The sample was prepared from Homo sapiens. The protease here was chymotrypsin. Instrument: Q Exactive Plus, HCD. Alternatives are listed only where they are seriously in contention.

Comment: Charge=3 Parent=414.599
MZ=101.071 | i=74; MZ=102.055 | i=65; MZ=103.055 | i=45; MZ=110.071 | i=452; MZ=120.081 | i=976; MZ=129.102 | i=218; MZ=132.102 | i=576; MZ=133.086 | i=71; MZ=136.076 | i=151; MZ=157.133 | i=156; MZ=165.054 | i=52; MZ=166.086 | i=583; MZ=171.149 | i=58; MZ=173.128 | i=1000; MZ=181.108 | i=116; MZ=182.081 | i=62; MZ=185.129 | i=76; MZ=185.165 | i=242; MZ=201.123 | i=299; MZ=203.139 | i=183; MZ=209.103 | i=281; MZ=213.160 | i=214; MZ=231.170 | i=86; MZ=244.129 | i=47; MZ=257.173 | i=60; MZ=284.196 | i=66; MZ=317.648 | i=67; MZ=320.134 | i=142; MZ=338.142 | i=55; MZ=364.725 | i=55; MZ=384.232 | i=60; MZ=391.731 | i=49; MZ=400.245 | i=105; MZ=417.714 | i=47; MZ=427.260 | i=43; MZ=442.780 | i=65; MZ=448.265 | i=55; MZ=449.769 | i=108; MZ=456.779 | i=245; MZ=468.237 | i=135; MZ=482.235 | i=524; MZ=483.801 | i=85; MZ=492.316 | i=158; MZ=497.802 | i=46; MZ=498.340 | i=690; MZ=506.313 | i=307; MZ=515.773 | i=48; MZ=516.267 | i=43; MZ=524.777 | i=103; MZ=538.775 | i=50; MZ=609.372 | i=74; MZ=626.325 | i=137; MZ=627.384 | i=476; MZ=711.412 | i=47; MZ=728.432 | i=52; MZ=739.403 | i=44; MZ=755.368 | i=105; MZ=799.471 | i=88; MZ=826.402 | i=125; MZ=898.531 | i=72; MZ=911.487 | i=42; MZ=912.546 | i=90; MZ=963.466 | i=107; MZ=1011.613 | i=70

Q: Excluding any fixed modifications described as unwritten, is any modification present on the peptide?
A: Modifications to report: none.

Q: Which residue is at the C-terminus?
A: Leucine or isoleucine, i.e. L/I.

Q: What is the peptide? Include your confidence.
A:
1) KDKKEVAIVVL: 0.99

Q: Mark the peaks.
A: 132.102 y1+ | 231.170 y2+ | 244.129 b2+ | 728.432 b6+ | 364.725 b6++ | 799.471 b7+ | 400.245 b7++ | 912.546 b8+ | 456.779 b8++ | 1011.613 b9+ | 506.313 b9++ | 213.160 y2-H2O+ | 711.412 b6-NH3+ | 391.731 b7-NH3++ | 448.265 b8-NH3++ | 497.802 b9-NH3++ | 102.055 immonium E

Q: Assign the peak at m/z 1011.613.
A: The ion b9+ gives the peak at m/z 1011.613; it corresponds to the first 9 residues (KDKKEVAIV), charge 1+.